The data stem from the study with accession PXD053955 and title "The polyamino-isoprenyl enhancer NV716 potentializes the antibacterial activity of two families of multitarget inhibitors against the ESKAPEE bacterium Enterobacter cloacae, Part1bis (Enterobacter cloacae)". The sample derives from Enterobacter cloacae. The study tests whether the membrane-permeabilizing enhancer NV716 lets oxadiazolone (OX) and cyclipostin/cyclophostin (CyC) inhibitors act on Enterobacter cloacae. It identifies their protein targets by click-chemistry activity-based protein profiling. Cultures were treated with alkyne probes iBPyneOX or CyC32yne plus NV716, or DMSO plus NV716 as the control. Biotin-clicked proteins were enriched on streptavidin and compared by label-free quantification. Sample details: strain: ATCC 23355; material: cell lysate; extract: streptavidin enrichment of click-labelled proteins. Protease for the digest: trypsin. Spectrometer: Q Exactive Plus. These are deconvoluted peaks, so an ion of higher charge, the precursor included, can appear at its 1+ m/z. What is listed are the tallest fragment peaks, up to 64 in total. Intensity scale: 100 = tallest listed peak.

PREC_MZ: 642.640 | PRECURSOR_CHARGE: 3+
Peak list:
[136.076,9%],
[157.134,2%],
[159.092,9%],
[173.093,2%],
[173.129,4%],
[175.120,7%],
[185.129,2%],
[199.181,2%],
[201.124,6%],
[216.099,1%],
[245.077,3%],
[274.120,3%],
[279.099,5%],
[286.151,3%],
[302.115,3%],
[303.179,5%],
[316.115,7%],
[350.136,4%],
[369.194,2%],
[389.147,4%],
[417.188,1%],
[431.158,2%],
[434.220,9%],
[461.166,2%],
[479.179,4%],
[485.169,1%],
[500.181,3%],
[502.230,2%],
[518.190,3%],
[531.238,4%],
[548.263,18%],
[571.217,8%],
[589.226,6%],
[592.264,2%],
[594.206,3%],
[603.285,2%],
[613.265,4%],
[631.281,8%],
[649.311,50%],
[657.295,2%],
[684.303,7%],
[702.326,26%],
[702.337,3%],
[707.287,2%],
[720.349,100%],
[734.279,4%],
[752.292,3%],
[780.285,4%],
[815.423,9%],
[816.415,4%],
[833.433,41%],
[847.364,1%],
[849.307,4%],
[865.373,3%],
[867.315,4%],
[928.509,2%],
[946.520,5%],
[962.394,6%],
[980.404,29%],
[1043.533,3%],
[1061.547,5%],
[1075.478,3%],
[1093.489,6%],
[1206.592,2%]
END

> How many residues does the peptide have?
It has 16 residues.

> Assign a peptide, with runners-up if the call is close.
* ISWDEAYDIIATNMQR (99%)

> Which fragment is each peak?
imm Y 136.076, internal IA-CO 157.134, imm W 159.092, internal AT 173.093, a2 173.129, y1 175.120, internal IA 185.129, b2 201.124, internal TN 216.099, internal DE 245.077, internal SW 274.120, internal YD 279.099, y2-NH3 286.151, internal WD 302.115, y2 303.179, internal DEA 316.115, internal AYD 350.136, b3-H2O 369.194, internal SWD 389.147, internal WDE 431.158, y3 434.220, internal DEAY 479.179, b4 502.230, internal SWDE 518.190, y4-NH3 531.238, y4 548.263, a5 603.285, b5-H2O 613.265, b5 631.281, y5 649.311, b6-H2O 684.303, y6-H2O 702.337, y6 720.349, y7-H2O 815.423, y7-H2O isotope 816.415, y7 833.433, b7-H2O 847.364, b7 865.373, y8-H2O 928.509, y8 946.520, b8-H2O 962.394, b8 980.404, y9-H2O 1043.533, y9 1061.547, b9-H2O 1075.478, b9 1093.489

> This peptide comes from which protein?
Dimethyl sulfoxide reductase subunit A (WP5S18C02_16820, A0A6S5JIA5), residues 138 to 153; number of other genes with the same peptide: 5.

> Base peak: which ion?
m/z 720.349 is labelled y6, which refers to the last 6 residues (ATNMQR), charge 1+.

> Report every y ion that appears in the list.
y1, y2, y3, y4, y5, y6, y7, y8 and y9.